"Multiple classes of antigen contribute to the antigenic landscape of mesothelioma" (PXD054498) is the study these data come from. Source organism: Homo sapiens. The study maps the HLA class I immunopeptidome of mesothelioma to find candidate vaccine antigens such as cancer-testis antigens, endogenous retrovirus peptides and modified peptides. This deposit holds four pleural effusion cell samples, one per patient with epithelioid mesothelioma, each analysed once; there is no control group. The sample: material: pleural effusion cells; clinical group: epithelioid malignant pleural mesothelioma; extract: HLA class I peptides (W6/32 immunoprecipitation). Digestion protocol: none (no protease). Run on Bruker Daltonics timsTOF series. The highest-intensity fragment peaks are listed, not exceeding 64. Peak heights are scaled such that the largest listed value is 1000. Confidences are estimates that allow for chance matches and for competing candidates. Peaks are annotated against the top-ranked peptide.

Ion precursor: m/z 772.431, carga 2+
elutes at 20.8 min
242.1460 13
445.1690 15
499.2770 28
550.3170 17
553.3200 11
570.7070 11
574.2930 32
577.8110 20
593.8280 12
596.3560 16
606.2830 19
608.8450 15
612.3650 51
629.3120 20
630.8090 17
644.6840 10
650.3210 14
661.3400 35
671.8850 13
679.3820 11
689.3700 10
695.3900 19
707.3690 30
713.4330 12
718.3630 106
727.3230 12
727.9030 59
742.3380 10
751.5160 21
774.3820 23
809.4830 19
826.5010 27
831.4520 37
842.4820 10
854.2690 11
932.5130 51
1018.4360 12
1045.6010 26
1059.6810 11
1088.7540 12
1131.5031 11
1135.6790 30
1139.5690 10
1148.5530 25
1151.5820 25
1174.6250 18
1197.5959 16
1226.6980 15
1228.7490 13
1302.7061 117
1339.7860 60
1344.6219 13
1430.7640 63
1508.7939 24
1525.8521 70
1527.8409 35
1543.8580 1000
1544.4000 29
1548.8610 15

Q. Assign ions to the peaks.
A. y6 661.3400; y7 718.3630; y8 831.4520; y9 932.5130; y10 1045.6010; y11 1174.6250; y12 1302.7061; y13 1430.7640; b2 242.1460; b4 499.2770; b5 612.3650; b6 713.4330; b7 826.5010; b12 1339.7860; b13^2 727.9030; y13-NH3^2 707.3690; b6-H2O 695.3900; b7-NH3 809.4830; precursor 1543.8580

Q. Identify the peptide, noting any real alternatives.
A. IQKELTIGSKLQDA (near certain)

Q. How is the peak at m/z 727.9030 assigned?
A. The ion b13^2 gives the peak at m/z 727.9030; it corresponds to the first 13 residues (IQKELTIGSKLQD), charge 2+.